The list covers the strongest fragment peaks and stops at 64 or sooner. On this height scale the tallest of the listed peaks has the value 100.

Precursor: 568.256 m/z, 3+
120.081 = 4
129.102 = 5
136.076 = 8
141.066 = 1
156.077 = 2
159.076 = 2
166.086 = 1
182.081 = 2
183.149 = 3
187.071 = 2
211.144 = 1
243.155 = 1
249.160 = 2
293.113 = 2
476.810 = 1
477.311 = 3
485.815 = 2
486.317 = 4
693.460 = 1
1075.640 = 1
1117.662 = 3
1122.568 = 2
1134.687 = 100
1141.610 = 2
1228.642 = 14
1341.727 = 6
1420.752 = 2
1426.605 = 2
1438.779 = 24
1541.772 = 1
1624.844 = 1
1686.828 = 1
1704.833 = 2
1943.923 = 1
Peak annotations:
120.081: Imm-F
136.076: Imm-Y
156.077: y1
249.160: a2
1426.605: y12
Proposed peptide: YLMATGDERFYAEH
Certainty: uncertain, 60%
Alternative assignments: none

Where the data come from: The study's record names Homo sapiens and Human immunodeficiency virus 1. Recorded for this sample: strain: CD4.221-C*12:02; material: B lymphoblastoid cells; treatment: HIV-1 NL4-3 PolV472A infection; genotype: virus Pol V472A mutant; time: 3 days post infection; extract: HLA class I peptides (W6/32 immunoprecipitation); fraction: odd fraction pool. Peptides analyzed as is, no protease digest. The spectra were recorded on Q Exactive HF.